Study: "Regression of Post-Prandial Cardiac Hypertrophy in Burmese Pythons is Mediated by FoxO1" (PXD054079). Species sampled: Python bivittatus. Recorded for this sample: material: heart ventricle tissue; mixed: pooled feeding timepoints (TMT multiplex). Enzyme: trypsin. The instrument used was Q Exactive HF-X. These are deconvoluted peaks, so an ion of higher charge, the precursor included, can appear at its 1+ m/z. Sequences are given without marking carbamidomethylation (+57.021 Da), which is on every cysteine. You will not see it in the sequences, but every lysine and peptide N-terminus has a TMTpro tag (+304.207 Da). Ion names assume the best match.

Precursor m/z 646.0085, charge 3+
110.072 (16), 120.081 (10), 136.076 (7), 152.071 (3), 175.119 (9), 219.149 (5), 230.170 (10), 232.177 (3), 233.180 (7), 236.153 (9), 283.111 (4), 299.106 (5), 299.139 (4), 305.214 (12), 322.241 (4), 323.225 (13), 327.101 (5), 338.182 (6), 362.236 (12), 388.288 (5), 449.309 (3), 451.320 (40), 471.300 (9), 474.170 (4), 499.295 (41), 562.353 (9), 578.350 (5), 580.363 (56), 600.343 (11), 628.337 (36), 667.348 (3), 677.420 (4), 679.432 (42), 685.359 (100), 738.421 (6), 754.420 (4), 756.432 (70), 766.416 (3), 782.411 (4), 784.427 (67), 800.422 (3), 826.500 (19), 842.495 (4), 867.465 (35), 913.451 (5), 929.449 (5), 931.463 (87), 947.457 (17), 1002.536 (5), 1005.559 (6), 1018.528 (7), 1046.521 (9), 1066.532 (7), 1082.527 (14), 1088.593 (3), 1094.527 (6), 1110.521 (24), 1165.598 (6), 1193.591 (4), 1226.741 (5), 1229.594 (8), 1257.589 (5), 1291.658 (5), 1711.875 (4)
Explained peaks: imm(H) = 110.072, imm(F) = 120.081, imm(Y) = 136.076, int(M[Dioxidation]Y-CO) = 299.106, tag ion = 305.214, int(M[Dioxidation]Y) = 327.101, b1 = 362.236, y1 = 451.320, a2 = 471.300, int(M[Dioxidation]YF) = 474.170, b2 = 499.295, y2-H2O = 562.353, y2 = 580.363, a3 = 600.343, b3 = 628.337, b4-H2O = 667.348, y3 = 679.432, b4 = 685.359, a5 = 756.432, b5-H2O = 766.416, b5 = 784.427, y4 = 826.500, b6-H2O = 929.449, b6 = 947.457, a7 = 1082.527, b7 = 1110.521, a8 = 1229.594, b8 = 1257.589, y8-NH3 = 1291.658
Best candidate: GHEGVM[Dioxidation]YFVEK
Reliability: 0.90
Also possible: none found
Molecular formula: C75[13C]14H136N16[15N]4O25S; Calculated monoisotopic mass: 1935.0057 Da; Precursor mass error: -1.1 ppm; Matched intensity: 68%; Cleavages seen: 10 of 10; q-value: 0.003; Source protein: Myomesin-1-like (LOC103061972, A0A9F2QWU4); Measured neutral mass: 1935.004 Da